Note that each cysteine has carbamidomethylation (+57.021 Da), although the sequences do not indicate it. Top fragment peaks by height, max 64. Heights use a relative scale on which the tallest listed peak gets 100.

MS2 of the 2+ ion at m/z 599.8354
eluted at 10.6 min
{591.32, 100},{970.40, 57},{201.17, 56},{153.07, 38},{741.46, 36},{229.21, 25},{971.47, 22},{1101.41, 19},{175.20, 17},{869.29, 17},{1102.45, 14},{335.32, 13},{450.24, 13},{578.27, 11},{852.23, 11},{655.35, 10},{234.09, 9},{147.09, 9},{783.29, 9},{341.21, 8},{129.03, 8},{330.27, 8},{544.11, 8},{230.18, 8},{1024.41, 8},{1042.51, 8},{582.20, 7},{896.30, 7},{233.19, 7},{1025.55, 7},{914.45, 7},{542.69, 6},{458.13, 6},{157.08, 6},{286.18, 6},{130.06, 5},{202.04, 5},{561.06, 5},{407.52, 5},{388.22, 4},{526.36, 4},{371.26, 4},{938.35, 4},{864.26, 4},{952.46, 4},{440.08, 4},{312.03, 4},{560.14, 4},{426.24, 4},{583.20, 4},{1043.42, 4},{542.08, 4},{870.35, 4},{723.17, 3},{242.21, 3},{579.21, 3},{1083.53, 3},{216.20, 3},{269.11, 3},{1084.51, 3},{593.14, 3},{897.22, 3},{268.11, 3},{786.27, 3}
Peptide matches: {"RQQLEQLQR": "99%"}
Mods: none
Elemental formula: C49H87N19O16
Theoretical neutral mass: 1197.6578 Da
Precursor error: -1.3 ppm
Share of listed intensity explained: 12%
Cleavages seen: 6 of 8
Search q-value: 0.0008
Source protein: Centrosomal P4.1-associated protein (CPAP, Q9HC77)
Protein positions: 162-170
Residues whose order the peaks leave open: L4-E5, L7-Q8
Fragment annotation: 129.03 -> a1, 157.08 -> y1-H2O, 175.20 -> y1, 268.11 -> b2-NH3, 544.11 -> y4, 655.35 -> b5, 783.29 -> b6, 786.27 -> y6, 914.45 -> y7, 1042.51 -> y8, 1043.42 -> y8 13C

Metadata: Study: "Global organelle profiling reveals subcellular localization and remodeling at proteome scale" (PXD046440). Species in the dataset: Homo sapiens and Human coronavirus OC43. Experimental condition: strain: HEK293; material: cells. The peptides come from proteins digested with trypsin. Run on Orbitrap Fusion Lumos, fragmented with HCD. Low-resolution MS/MS; allow 0.5 m/z on fragment masses.